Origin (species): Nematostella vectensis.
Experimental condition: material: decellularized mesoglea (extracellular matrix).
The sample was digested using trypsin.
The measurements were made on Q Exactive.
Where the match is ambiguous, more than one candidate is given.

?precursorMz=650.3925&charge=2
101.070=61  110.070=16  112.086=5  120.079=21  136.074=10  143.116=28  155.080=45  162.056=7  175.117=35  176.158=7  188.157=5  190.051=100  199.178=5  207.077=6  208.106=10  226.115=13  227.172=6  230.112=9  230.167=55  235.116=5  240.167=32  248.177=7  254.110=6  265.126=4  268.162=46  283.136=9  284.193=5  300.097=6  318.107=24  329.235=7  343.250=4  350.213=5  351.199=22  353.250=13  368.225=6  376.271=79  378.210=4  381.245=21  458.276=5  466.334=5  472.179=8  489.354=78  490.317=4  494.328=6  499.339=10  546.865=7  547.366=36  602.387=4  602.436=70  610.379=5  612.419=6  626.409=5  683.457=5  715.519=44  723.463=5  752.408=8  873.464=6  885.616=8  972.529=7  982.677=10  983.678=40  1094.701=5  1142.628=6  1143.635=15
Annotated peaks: {"y1 +K(tmt)": 376.271, "y2 +L": 489.354, "y3 +L": 602.436, "y4 +I": 715.519, "y6 +GI": 885.616, "y7 +P": 982.677, "b1 +(ac)-M(ox)": 190.051, "b2 +Q": 318.107, "b4 +PG": 472.179, "b2-CH4SO": 254.110, "b2-H2O": 300.097, "a1": 162.056, "internal PG": 155.080, "internal II-CO": 199.178, "internal QP": 226.115, "internal II": 227.172, "internal PGI": 268.162, "internal QPG": 283.136, "internal GII": 284.193, "internal PGII": 381.245, "internal PGIIL": 494.328, "imm(Q)": 101.070, "tag ion": 230.167}
Rank 1: (ac)-M(ox)QPGIILLK(tmt) 99%
Theoretical neutral mass: 1298.7835 Da
Precursor error: -10.0 ppm
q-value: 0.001
From protein: T-complex protein 1 subunit eta (NEMVEDRAFT_v1g238513, A7RIF0)
Residues the ladder does not order: none